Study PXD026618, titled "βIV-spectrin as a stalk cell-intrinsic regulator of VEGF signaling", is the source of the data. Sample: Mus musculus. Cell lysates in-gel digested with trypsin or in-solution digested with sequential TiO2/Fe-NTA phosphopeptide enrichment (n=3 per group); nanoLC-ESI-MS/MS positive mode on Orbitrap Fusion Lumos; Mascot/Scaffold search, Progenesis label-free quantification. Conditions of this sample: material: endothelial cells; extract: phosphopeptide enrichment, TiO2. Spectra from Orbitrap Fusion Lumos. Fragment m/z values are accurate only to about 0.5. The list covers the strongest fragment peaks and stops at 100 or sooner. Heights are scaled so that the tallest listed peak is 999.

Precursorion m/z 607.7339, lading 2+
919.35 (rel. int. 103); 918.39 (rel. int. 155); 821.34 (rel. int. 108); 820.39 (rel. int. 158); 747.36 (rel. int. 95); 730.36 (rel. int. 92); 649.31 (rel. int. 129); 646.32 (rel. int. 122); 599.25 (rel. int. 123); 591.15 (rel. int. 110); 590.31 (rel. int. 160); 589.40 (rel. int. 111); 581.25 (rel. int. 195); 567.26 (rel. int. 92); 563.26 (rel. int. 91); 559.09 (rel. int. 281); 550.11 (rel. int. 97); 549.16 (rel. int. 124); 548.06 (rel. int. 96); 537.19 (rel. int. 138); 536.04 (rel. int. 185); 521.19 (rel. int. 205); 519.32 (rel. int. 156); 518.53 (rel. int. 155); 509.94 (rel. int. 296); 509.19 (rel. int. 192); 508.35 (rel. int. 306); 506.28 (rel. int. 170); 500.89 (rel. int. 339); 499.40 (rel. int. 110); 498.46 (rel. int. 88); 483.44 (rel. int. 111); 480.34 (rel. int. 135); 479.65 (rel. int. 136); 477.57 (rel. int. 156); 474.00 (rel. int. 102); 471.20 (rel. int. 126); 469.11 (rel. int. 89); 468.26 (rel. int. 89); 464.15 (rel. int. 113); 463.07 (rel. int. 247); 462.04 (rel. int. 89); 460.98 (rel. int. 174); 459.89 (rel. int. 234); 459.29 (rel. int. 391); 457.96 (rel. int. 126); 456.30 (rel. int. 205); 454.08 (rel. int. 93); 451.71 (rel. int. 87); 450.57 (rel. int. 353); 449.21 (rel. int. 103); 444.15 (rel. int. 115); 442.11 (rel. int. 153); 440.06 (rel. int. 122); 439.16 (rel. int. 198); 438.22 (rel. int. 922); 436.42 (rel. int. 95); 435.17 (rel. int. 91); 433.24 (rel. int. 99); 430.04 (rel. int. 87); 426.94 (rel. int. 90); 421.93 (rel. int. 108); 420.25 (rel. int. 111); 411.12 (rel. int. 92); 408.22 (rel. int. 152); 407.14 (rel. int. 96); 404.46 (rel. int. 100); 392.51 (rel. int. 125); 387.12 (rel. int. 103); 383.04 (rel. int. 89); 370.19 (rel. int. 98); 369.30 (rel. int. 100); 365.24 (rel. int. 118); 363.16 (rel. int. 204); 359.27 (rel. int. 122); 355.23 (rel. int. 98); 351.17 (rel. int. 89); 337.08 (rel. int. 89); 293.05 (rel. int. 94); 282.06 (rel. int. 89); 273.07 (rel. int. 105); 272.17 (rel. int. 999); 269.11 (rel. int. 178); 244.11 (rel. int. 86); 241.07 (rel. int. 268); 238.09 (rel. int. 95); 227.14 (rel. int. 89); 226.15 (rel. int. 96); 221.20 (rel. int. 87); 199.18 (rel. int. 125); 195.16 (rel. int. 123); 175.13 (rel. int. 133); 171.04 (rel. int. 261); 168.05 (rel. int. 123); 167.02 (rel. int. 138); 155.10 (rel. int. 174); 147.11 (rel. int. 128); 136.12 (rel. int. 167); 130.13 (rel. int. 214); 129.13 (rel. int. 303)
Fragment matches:
a2 171.04
y1 175.13
b2 199.18
b3-H2O 238.09
y2 272.17
y4-H3PO4 438.22
y9-H3PO4(2+) 508.35
y4 536.04
b6-H3PO4 581.25
y6-H3PO4 747.36
y8-H3PO4 918.39
y8-H3PO4 isotope 919.35
Best match: TPGNQT(+79.97)PS(+79.97)PR (0.90); or T(+79.97)PGNQTPS(+79.97)PR (0.10)
Modified residues: phosphorylation on T6 and phosphorylation on S8
Formula: C43H73N15O22P2
Calculated monoisotopic mass: 1213.4530 Da
Precursor mass error: +0.2 ppm
Backbone bonds with an ion: 4 of 9
Observed mass: 1213.453 Da